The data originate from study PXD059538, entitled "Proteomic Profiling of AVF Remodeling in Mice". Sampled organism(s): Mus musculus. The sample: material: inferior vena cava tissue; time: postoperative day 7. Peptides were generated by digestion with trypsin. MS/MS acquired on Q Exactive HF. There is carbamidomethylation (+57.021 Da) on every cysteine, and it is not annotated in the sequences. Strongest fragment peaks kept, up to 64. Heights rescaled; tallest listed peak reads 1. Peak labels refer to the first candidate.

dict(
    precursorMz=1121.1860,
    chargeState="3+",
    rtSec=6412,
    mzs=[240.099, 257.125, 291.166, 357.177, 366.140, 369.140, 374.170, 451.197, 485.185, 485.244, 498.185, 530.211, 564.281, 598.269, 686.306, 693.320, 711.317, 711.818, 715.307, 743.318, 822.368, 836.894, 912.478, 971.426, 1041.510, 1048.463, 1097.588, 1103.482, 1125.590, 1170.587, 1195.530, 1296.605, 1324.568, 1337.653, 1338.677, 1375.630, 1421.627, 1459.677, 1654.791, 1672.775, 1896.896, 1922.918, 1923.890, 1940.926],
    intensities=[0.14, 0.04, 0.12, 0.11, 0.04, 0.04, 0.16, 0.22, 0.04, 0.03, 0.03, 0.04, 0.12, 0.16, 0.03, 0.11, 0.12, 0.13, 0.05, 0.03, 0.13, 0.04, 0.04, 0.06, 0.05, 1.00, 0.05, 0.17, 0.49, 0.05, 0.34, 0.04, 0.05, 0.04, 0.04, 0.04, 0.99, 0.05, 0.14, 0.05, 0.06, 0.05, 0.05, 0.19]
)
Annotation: 291.166 y3 +SGK, 451.197 y4 +C, 564.281 y5 +L, 693.320 y6 +E, 822.368 y7 +E, 1048.463 y9 +PE, 1195.530 y10 +F, 598.269 y10^2+, 1324.568 y11 +E, 1421.627 y12 +P, 711.317 y12^2+, 357.177 b3 +VEQ, 743.318 b6 +QEE, 1125.590 b9 +ILR, 1654.791 b14, 1940.926 b17 +QGT, 1922.918 b17-H2O, 1923.890 b17-NH3, 257.125 internal QQ, 374.170 internal PEF, 485.185 internal PEEE, 530.211 internal PDTTD, 711.818 y12^2+ isotope
Possible identities:
1. VEQQEEILRPDTTDQGTPEFPEEELCSGK (almost certain, 99%)
Molecular formula: C141H221N37O56S; Precursor mass error: +1.7 ppm; Intensity explained: 81%; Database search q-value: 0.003; Protein: Vitronectin (Vtn, P29788); Residues: 130-158; Organism: Mus musculus; Neutral mass: 3360.536 Da; Residues whose order the peaks leave open: V1-Q3, Q4-E6, I7-R9, P10-D14, Q15-T17, P21-E22, S27-K29